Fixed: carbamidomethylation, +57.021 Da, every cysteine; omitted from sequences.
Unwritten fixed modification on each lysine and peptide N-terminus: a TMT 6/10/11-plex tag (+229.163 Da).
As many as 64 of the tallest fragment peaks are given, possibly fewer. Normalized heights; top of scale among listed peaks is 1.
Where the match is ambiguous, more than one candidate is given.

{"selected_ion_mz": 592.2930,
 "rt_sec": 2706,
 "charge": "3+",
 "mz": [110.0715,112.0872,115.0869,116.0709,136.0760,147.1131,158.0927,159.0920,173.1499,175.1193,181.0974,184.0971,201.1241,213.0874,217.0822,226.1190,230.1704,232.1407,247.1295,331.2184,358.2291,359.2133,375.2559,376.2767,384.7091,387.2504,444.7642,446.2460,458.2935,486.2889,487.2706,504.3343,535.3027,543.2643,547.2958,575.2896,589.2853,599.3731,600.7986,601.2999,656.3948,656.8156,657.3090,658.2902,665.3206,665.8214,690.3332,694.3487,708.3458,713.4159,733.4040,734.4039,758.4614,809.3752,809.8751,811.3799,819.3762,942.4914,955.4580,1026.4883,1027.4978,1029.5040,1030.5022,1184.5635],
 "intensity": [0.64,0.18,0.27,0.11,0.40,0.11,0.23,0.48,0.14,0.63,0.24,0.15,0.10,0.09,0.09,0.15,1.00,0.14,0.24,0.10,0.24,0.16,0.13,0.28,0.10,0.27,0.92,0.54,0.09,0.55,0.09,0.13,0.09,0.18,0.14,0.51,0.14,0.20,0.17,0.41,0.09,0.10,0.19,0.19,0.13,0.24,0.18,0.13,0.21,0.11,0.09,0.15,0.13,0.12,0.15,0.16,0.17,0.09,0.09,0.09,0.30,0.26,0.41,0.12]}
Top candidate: TDEPQRETGGNWR, 0.99
Formula: C71[13C]4H116N23[15N]O26
Error: -1.4 ppm
Bond coverage: 7 of 12
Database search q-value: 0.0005
Protein match: Eukaryotic translation initiation factor 3 subunit A (eIF3a, Q9VN25)
Residues: 1046-1058
Protein's organism: Drosophila melanogaster
Measured neutral mass: 1773.857 Da
Order not fixed by the main ion series: P4-R6, G9-W12
Fragment matches: 230.1704 cleaved tag | 175.1193 y1 | 446.2460 b2 | 575.2896 b3 | 159.0920 imm W | 158.0927 y1-17 | 112.0872 imm R-17 | 690.3332 y6 | 600.7986 y10(2+) | 819.3762 y7 | 589.2853 y5 | 547.2958 a3 | 665.3206 y11(2+) | 331.2184 b1

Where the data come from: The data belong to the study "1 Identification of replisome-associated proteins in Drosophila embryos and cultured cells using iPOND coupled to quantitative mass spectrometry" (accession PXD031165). Sample origin: Drosophila melanogaster. Experimental condition: extract: iPOND streptavidin pull-down of EdU-labelled nascent chromatin; multiplexed conditions: EdU pulse and thymidine chase replicates. Enzymatic digestion was performed using trypsin. MS/MS fragmentation: HCD.